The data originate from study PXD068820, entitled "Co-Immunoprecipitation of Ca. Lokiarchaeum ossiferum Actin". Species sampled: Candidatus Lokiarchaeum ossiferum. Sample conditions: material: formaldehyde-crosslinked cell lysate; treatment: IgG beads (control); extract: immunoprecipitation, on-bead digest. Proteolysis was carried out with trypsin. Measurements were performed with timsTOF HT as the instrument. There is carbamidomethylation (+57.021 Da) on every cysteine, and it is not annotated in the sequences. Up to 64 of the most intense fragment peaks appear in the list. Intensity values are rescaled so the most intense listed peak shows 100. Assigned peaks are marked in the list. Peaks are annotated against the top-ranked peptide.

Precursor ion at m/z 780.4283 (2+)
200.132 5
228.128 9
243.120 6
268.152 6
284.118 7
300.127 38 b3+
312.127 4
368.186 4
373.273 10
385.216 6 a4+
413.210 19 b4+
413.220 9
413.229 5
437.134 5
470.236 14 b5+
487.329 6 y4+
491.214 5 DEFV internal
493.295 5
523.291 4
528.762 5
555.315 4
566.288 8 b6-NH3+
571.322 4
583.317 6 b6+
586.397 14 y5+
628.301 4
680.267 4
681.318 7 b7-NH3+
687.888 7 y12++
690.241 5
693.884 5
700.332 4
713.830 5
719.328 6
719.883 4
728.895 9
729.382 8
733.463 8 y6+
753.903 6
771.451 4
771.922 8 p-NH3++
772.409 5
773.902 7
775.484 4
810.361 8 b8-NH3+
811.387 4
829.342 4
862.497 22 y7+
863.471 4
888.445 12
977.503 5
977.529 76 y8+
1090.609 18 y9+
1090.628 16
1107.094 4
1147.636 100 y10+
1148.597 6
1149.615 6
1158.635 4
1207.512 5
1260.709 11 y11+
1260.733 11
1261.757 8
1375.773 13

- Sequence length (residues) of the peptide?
  14 residues in total.

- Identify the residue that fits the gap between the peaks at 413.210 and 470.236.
  The step is 57.026; glycine (G) has residue mass 57.021 and matches it.

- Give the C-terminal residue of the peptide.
  The residue is lysine (K).

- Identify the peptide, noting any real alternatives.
  NANIGIDEFVNILK (confident)

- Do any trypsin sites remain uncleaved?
  Count: 0.

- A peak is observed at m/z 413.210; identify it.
  m/z 413.210 is identified as b4+, representing the first 4 residues (NANI), charge 1+.